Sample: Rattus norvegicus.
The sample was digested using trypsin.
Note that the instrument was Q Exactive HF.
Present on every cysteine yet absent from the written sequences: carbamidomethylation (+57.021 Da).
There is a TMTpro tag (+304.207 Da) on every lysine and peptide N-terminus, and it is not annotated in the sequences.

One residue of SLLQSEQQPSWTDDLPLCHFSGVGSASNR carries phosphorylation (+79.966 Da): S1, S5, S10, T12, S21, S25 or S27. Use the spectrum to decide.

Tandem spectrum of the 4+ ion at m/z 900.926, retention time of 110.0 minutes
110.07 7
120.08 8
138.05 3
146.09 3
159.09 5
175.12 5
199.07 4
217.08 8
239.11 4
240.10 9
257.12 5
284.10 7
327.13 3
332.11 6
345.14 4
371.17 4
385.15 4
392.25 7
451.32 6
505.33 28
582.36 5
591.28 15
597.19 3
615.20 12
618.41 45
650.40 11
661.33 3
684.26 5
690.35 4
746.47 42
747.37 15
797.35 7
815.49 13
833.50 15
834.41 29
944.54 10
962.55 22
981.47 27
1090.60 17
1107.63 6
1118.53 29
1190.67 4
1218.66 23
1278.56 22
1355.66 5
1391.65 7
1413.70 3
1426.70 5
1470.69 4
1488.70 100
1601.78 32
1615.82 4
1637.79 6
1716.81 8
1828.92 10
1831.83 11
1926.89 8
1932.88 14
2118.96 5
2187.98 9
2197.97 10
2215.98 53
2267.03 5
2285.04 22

Localized to S10: SLLQSEQQPS(ph)WTDDLPLCHFSGVGSASNR. Agreement with y18 at 1932.88 and y19 at 2118.96 is found for S10 but not for T12. Take b6 at 962.55, b7 at 1090.60 and b8 at 1218.66: this evidence fits S10 and not S5. A modification at S10 accounts for b2 at 505.33, b3 at 618.41 and b4 at 746.47, whereas one at S1 does not.

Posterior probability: 95%
Peaks accounted for: 175.12: y1, 591.28: y6, 690.35: y7, 747.37: y8, 834.41: y9, 981.47: y10, 1118.53: y11, 1278.56: y12, 1391.65: y13, 1488.70: y14, 1601.78: y15, 1716.81: y16, 1831.83: y17, 1932.88: y18, 2118.96: y19, 392.25: b1, 505.33: b2, 618.41: b3, 746.47: b4, 833.50: b5, 962.55: b6, 1090.60: b7, 1218.66: b8, 1470.69: y14-H2O, 2187.98: y20-H3PO4, 2285.04: y21-H3PO4, 815.49: b5-H2O, 944.54: b6-H2O, 1190.67: a8, 199.07: int SE-H2O, 217.08: int SE, 257.12: int QQ, 327.13: int QSE-H2O, 332.11: int TDD, 345.14: int QSE, 371.17: int PLC, 110.07: immonium H, 120.08: immonium F, 159.09: immonium W